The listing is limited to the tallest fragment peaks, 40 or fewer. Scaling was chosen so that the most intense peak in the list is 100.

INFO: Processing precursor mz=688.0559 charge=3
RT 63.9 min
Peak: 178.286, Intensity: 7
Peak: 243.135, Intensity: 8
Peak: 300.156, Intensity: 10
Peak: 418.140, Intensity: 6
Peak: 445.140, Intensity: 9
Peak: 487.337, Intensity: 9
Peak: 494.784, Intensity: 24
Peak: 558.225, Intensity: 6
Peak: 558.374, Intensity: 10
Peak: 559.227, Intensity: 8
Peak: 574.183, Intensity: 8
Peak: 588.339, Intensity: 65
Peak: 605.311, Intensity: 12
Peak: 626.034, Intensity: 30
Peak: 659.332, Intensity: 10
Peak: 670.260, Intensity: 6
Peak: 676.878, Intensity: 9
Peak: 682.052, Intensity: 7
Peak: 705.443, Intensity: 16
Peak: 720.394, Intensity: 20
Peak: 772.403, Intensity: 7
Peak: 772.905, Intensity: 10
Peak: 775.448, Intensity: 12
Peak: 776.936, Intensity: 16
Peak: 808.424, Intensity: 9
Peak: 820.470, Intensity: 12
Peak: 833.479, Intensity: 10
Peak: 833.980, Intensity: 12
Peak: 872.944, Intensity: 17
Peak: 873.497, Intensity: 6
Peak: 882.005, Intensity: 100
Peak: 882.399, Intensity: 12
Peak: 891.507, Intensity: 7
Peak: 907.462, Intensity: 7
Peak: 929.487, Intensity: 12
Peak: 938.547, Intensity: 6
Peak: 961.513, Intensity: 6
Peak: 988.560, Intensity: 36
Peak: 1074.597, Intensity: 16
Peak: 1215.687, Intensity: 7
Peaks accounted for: y4 (487.337) | y5 (558.374) | y6 (705.443) | y7 (820.470) | y8 (891.507) | y9 (988.560) | y9²⁺ (494.784) | y11 (1215.687) | y12²⁺ (676.878) | y13²⁺ (720.394) | y14²⁺ (776.936) | y15²⁺ (833.479) | y16²⁺ (882.005) | y16³⁺ (588.339) | y17²⁺ (938.547) | y17³⁺ (626.034) | b3 (300.156) | b9 (961.513) | b10 (1074.597) | y8-H2O (873.497) | p-H2O³⁺ (682.052) | y15²⁺+i (833.980)
Best match: ADLPLLSHNLPADFAALRK
Confidence in the match: 99%
Not ruled out: none in contention
Modified residues: none
Chemical formula: C94H152N26O26
Calculated mass: 2061.1371 Da
Explained intensity: 72%
Bond coverage: 14 of 18
Source protein: Threonine synthase (thrC, P00934)
Taxon: Escherichia coli
Observed mass: 2061.146 Da
Residues the ladder does not order: A1-D2, A16-K19

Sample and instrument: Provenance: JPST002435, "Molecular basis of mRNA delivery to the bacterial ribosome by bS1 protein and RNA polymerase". Sampled organism(s): Escherichia coli. Experimental condition: fraction: peptide SEC fraction 8. Protease for the digest: trypsin. MS/MS on Orbitrap Fusion Lumos, fragmentation by HCD.